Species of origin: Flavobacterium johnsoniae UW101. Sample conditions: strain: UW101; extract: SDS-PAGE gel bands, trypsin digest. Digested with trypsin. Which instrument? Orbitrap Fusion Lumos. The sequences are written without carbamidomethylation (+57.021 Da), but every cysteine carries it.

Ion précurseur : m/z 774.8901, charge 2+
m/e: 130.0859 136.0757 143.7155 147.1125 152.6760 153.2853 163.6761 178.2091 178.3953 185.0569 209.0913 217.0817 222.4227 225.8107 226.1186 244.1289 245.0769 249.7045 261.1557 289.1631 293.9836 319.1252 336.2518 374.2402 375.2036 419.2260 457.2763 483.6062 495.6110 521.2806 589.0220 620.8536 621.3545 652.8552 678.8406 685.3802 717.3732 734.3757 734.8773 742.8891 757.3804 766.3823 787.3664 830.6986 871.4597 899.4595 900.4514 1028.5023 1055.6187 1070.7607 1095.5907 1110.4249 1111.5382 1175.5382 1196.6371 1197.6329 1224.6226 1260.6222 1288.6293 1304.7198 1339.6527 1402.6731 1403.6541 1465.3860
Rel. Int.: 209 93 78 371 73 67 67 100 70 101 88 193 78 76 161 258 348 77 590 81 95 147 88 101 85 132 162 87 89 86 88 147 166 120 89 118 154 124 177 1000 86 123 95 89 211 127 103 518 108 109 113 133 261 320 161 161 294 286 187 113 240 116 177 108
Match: DEGQSIRIEM[+15.9949]INK, confident, 98%
Molecular formula: C63H109N19O24S | Source protein: Peptidase, subfamily S1B unassigned peptidases (Fjoh_0019, A5FP10) | Residues: 445-457
Peak labels: 130.0859 -> y1-NH3 | 147.1125 -> y1 | 217.0817 -> a2 | 244.1289 -> y2-NH3 | 245.0769 -> b2 | 261.1557 -> y2 | 374.2402 -> y3 | 457.2763 -> y4-CH4SO | 521.2806 -> y4 | 620.8536 -> y11-CH4SO++ | 621.3545 -> y11-CH4SO++ M+1 | 652.8552 -> y11++ | 685.3802 -> y12-CH4SO++ | 717.3732 -> y12++ | 742.8891 -> prec-CH4SO++ | 766.3823 -> prec-NH3++ | 871.4597 -> a8 | 899.4595 -> b8 | 1028.5023 -> b9 | 1055.6187 -> y9-CH4SO | 1111.5382 -> b10-CH4SO | 1175.5382 -> b10 | 1224.6226 -> b11-CH4SO | 1260.6222 -> a11 | 1288.6293 -> b11 | 1402.6731 -> b12